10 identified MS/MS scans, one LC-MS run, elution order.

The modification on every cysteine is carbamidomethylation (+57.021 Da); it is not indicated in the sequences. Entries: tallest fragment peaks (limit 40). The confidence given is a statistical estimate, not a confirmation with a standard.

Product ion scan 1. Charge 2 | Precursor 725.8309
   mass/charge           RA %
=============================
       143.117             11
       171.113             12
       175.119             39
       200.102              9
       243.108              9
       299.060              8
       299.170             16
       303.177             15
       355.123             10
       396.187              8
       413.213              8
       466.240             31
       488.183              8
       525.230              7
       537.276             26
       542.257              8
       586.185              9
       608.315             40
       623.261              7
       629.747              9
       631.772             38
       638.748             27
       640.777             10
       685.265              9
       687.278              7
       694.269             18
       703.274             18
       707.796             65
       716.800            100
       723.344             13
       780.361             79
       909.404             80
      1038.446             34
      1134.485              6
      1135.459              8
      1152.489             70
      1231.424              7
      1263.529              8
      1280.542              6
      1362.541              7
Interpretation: VAQNEEGDAAYQR [high, 99%]
Mass error: -0.8 ppm
Share of listed intensity explained: 66%
Protein's organism: Homo sapiens
Order not shown by the fragments: V1-A2
Peak assignments:
m/z 909.404: y8
m/z 780.361: y7
m/z 1152.489: y10
m/z 608.315: y5
m/z 175.119: y1
m/z 631.772: y11-H2O^2
m/z 1038.446: y9
m/z 466.240: y3
m/z 537.276: y4
m/z 299.170: b3
m/z 303.177: y2
m/z 723.344: y6
m/z 171.113: b2
m/z 143.117: a2
m/z 640.777: y11^2
m/z 243.108: int QN
m/z 200.102: int AQ
m/z 413.213: b4
m/z 1263.529: y11-NH3
m/z 542.257: b5
m/z 396.187: b4-NH3
m/z 1135.459: y10-NH3
m/z 525.230: b5-NH3
m/z 1134.485: y10-H2O
m/z 1280.542: y11

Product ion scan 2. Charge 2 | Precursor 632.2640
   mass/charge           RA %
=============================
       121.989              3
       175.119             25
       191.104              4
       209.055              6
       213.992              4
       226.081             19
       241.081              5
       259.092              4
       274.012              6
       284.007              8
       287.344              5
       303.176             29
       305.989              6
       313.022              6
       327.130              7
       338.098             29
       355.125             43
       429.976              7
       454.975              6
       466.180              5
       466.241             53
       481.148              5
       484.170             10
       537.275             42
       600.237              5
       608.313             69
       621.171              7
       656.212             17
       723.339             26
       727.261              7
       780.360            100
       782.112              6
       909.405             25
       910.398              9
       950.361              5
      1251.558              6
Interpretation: (pyro)-QNEEGDAAYQR [high, 99%]
Mass error: -2.3 ppm
Share of listed intensity explained: 83%
Protein's organism: Homo sapiens
Order not shown by the fragments: Q1-N2
Peak assignments:
m/z 780.360: y7
m/z 608.313: y5
m/z 466.241: y3
m/z 355.125: b3
m/z 537.275: y4
m/z 338.098: b3-NH3
m/z 303.176: y2
m/z 723.339: y6
m/z 175.119: y1
m/z 909.405: y8
m/z 226.081: b2
m/z 656.212: b6
m/z 484.170: b4
m/z 327.130: a3
m/z 727.261: b7
m/z 209.055: b2-NH3
m/z 241.081: int EE-H2O
m/z 259.092: int EE

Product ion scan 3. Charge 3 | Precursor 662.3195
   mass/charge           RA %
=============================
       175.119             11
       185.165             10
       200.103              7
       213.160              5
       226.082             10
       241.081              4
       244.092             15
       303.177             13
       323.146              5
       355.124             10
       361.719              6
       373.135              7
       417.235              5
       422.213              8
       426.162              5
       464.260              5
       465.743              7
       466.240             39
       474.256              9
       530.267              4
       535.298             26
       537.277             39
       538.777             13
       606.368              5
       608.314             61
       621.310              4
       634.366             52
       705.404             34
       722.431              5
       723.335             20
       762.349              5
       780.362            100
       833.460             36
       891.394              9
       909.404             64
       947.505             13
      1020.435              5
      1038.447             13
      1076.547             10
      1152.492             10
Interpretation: LVNHAVAQNEEGDAAYQR [high, 99%]
Mass error: -1.6 ppm
Share of listed intensity explained: 96%
Protein's organism: Homo sapiens
Order not shown by the fragments: L1-V2, N3-H4
Peak assignments:
m/z 780.362: y7
m/z 909.404: y8
m/z 608.314: y5
m/z 634.366: b6
m/z 537.277: y4
m/z 466.240: y3
m/z 833.460: b8
m/z 705.404: b7
m/z 535.298: b5
m/z 723.335: y6
m/z 244.092: int NE
m/z 947.505: b9
m/z 1038.447: y9
m/z 538.777: b10^2
m/z 303.177: y2
m/z 175.119: y1
m/z 1152.492: y10
m/z 226.082: int NE-H2O
m/z 185.165: a2
m/z 1076.547: b10
m/z 355.124: int NEE-H2O
m/z 891.394: y8-H2O
m/z 474.256: b9^2
m/z 422.213: int VNHA
m/z 373.135: int NEE
m/z 200.103: int AQ
m/z 465.743: b9-NH3^2
m/z 464.260: b4
m/z 417.235: b8^2
m/z 606.368: a6
m/z 762.349: y7-H2O
m/z 1020.435: y9-H2O
m/z 323.146: int NHA
m/z 213.160: b2
m/z 530.267: b10-NH3^2

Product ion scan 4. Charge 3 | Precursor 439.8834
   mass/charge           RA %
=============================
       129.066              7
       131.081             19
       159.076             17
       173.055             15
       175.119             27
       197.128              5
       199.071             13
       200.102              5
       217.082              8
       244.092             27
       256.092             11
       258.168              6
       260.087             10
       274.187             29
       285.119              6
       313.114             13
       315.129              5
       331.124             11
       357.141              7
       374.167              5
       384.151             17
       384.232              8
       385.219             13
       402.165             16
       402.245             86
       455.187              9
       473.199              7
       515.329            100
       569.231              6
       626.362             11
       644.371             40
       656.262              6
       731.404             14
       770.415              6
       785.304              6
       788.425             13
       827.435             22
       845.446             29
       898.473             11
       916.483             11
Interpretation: ASDGAAGGSEIQVR [high, 99%]
Mass error: -2.8 ppm
Share of listed intensity explained: 97%
Protein's organism: Homo sapiens
Order not shown by the fragments: A1-S2, D3-G4
Peak assignments:
m/z 515.329: y4
m/z 402.245: y3
m/z 644.371: y5
m/z 845.446: y8
m/z 274.187: y2
m/z 175.119: y1
m/z 244.092: int DGA
m/z 827.435: y8-H2O
m/z 131.081: a2
m/z 159.076: b2
m/z 384.151: b5-H2O
m/z 402.165: b5
m/z 173.055: int DG
m/z 731.404: y6
m/z 313.114: b4-H2O
m/z 385.219: y3-NH3
m/z 788.425: y7
m/z 199.071: int SE-H2O
m/z 916.483: y9
m/z 898.473: y9-H2O
m/z 626.362: y5-H2O
m/z 256.092: b3-H2O
m/z 331.124: b4
m/z 260.087: int SDG
m/z 455.187: b6-H2O
m/z 384.232: y3-H2O
m/z 217.082: int SE
m/z 129.066: int GA
m/z 473.199: b6
m/z 258.168: y4^2
m/z 656.262: b9-H2O
m/z 569.231: b8-H2O
m/z 770.415: y7-H2O
m/z 785.304: b10-H2O
m/z 315.129: int DGAA
m/z 200.102: int GAA
m/z 374.167: a5

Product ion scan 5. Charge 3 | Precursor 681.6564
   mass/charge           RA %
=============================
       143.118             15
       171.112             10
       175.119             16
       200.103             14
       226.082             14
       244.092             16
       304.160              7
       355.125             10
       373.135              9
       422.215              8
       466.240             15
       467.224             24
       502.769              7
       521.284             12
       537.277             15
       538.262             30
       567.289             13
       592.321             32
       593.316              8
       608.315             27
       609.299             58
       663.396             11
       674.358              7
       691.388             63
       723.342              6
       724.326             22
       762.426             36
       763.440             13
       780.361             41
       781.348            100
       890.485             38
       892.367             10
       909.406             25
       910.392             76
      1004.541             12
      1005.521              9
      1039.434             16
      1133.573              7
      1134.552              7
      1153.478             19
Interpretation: GLVNHAVAQNEEGDAAYQ(deam)R [high, 99%]
Mass error: +1.0 ppm
Share of listed intensity explained: 83%
Protein's organism: Homo sapiens
Order not shown by the fragments: G1-L2, V3-H5
Peak assignments:
m/z 781.348: y7
m/z 910.392: y8
m/z 691.388: b7
m/z 609.299: y5
m/z 780.361: b16-NH3^2
m/z 890.485: b9
m/z 762.426: b8
m/z 592.321: b6
m/z 538.262: y4
m/z 467.224: y3
m/z 724.326: y6
m/z 1153.478: y10
m/z 175.119: y1
m/z 1039.434: y9
m/z 244.092: int NE
m/z 143.118: a2
m/z 226.082: int NE-H2O
m/z 200.103: int AQ
m/z 567.289: b11^2
m/z 521.284: b5
m/z 663.396: a7
m/z 355.125: int NEE-H2O
m/z 171.112: b2
m/z 373.135: int NEE
m/z 422.215: int VNHA
m/z 502.769: b10^2
m/z 1133.573: b11
m/z 304.160: y2
m/z 674.358: b7-NH3

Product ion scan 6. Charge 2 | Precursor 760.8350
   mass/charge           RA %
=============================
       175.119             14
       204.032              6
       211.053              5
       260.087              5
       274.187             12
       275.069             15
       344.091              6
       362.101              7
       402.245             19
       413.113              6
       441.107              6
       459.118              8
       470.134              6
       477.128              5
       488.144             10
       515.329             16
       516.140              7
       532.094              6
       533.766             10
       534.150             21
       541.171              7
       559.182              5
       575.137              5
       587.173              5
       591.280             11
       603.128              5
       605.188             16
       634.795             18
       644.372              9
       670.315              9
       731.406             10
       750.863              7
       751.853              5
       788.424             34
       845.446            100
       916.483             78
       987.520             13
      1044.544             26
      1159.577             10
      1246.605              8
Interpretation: (carb)-CASDGAAGGSEIQVR [fairly high, 90%]
Mass error: -8.6 ppm
Share of listed intensity explained: 62%
Protein's organism: Homo sapiens
Order not shown by the fragments: C1-A2
Peak assignments:
m/z 845.446: y8
m/z 916.483: y9
m/z 788.424: y7
m/z 1044.544: y11
m/z 402.245: y3
m/z 515.329: y4
m/z 175.119: y1
m/z 987.520: y10
m/z 274.187: y2
m/z 731.406: y6
m/z 1159.577: y12
m/z 644.372: y5
m/z 1246.605: y13
m/z 260.087: int SDG

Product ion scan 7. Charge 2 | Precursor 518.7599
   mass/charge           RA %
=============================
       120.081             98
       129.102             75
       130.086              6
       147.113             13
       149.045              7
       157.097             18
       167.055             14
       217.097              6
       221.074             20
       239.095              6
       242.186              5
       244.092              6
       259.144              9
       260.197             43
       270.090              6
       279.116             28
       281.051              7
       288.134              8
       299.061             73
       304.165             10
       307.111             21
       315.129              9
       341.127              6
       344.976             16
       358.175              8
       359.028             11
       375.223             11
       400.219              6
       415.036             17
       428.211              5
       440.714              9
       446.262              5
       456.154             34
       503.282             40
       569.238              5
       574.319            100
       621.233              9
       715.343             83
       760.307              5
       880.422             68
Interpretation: (ac)-IFCAGADLK [high, 99%]
Mass error: -0.6 ppm
Share of listed intensity explained: 44%
Protein's organism: Homo sapiens
Order not shown by the fragments: I1-C3
Peak assignments:
m/z 574.319: y6
m/z 120.081: immonium F
m/z 129.102: y1-H2O
m/z 260.197: y2
m/z 503.282: y5
m/z 147.113: y1
m/z 375.223: y3
m/z 315.129: int AGAD
m/z 130.086: y1-NH3
m/z 244.092: int GAD
m/z 446.262: y4
m/z 242.186: y2-H2O

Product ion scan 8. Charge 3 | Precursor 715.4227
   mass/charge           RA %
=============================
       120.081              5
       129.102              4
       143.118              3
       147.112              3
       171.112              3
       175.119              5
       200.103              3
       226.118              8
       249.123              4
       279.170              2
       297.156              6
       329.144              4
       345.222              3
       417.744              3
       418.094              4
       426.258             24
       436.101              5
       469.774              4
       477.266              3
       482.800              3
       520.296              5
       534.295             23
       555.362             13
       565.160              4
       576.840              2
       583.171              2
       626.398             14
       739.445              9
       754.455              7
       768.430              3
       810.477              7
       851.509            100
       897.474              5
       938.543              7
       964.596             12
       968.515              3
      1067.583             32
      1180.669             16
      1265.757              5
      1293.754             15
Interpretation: (carb)-QRARALAQEILPQAPIAVR [fairly high, 90%]
Mass error: +5.8 ppm
Share of listed intensity explained: 85%
Protein's organism: Homo sapiens
Order not shown by the fragments: Q1-L6, P15-I16, A17-V18
Peak assignments:
m/z 851.509: y8
m/z 1067.583: b9
m/z 426.258: y8^2
m/z 534.295: b9^2
m/z 1180.669: b10
m/z 1293.754: b11
m/z 626.398: y6
m/z 555.362: y5
m/z 964.596: y9
m/z 739.445: b6
m/z 226.118: int PQ
m/z 938.543: b8
m/z 810.477: b7
m/z 754.455: y7
m/z 297.156: int PQA
m/z 175.119: y1
m/z 469.774: b8^2
m/z 329.144: int AQE
m/z 171.112: int AV
m/z 482.800: y9^2
m/z 417.744: y8-NH3^2
m/z 143.118: int AV-CO
m/z 345.222: y3
m/z 200.103: int AQ

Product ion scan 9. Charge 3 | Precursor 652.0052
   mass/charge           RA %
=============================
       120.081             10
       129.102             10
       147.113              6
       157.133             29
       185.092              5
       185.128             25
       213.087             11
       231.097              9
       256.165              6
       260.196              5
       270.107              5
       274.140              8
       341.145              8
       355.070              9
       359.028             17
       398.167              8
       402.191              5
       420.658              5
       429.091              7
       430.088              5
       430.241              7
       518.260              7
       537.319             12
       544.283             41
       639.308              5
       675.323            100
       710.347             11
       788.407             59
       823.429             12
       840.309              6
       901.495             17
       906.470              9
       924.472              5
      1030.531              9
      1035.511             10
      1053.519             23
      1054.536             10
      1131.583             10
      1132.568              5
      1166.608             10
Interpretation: ALAGPDQGITEILMNRPSA [high, 99%]
Mass error: -2.7 ppm
Share of listed intensity explained: 79%
Protein's organism: Homo sapiens
Order not shown by the fragments: A1-L2, G4-G8, P17-A19
Peak assignments:
m/z 675.323: y6
m/z 788.407: y7
m/z 544.283: y5
m/z 157.133: a2
m/z 185.128: b2
m/z 1053.519: b11
m/z 901.495: y8
m/z 823.429: b9
m/z 710.347: b8
m/z 213.087: int PD
m/z 1035.511: b11-H2O
m/z 1131.583: y10
m/z 1166.608: b12
m/z 906.470: b10-H2O
m/z 231.097: int TE
m/z 1030.531: y9
m/z 341.145: int PDQ
m/z 274.140: y3
m/z 398.167: int GPDQ
m/z 430.241: y4
m/z 256.165: b3
m/z 924.472: b10
m/z 270.107: int GPD
m/z 402.191: int MNR
m/z 185.092: int PS

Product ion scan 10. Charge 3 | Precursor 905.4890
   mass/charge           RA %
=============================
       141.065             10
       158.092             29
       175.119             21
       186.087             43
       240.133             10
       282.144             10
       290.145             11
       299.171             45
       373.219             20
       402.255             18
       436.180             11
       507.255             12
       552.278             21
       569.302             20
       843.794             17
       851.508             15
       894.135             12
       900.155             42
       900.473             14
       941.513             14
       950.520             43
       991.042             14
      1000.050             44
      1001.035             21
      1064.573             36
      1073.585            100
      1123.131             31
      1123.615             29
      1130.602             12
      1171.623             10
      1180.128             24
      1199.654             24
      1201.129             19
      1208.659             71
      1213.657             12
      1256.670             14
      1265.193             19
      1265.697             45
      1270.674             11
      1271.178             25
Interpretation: NALGNVFVSELLETLAQLREDRQV [fairly high, 90%]
Mass error: +1.9 ppm
Share of listed intensity explained: 67%
Protein's organism: Homo sapiens
Order not shown by the fragments: N1-A2, S9-V24
Peak assignments:
m/z 1073.585: y18^2
m/z 1208.659: y21^2
m/z 1265.697: y22^2 iso1
m/z 299.171: b3
m/z 1000.050: y17^2
m/z 186.087: b2
m/z 950.520: y16^2
m/z 1064.573: y18-H2O^2
m/z 1123.131: y19^2
m/z 158.092: a2
m/z 1180.128: y20^2
m/z 1199.654: y21-H2O^2
m/z 552.278: b6-NH3
m/z 569.302: b6
m/z 1265.193: y22^2
m/z 843.794: y22^3
m/z 991.042: y17-H2O^2
m/z 941.513: y16-H2O^2
m/z 1256.670: y22-NH3^2
m/z 1171.623: y20-NH3^2
m/z 282.144: b3-NH3

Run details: The sample was taken from Homo sapiens. Fragmentation method: HCD.